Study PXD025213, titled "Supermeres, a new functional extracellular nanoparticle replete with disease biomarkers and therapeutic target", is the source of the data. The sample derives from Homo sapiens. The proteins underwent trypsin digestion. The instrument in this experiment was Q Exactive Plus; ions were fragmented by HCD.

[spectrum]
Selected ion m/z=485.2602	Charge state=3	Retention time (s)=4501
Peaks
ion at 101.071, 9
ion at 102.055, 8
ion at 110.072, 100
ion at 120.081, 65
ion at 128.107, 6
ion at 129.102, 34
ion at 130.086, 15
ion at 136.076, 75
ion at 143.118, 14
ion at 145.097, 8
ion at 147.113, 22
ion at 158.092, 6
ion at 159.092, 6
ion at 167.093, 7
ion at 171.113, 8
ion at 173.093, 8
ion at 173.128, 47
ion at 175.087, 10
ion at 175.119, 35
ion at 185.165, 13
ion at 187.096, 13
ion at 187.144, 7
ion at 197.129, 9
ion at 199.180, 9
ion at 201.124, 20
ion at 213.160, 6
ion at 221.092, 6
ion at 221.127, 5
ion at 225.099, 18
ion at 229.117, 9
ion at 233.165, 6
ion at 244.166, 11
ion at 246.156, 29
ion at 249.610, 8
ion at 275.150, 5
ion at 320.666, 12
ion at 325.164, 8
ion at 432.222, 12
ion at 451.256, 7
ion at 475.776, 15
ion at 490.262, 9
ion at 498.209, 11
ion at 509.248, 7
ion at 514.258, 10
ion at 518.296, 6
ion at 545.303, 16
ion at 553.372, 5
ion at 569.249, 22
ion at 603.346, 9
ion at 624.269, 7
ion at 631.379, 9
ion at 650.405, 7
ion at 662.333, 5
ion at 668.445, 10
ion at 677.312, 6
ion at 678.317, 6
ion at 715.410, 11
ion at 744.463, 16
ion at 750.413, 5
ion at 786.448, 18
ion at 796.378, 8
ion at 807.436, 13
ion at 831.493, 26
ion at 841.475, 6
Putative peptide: (cam)-HVGM(ox)AVAGLLADAR, probability 0.50; else H(cam)VGM(ox)AVAGLLADAR, probability 0.25
The peaks do not settle the modification site.
Measured neutral mass: 1452.759 Da
Labelled peaks, assuming the first:
immonium H	110.072
y1	175.119
y2	246.156
b5	569.249
y8	786.448
y5	545.303
y4	432.222
y7	715.410
b4	498.209
b8	796.378
b4++	249.610
a1	167.093
y1-NH3	158.092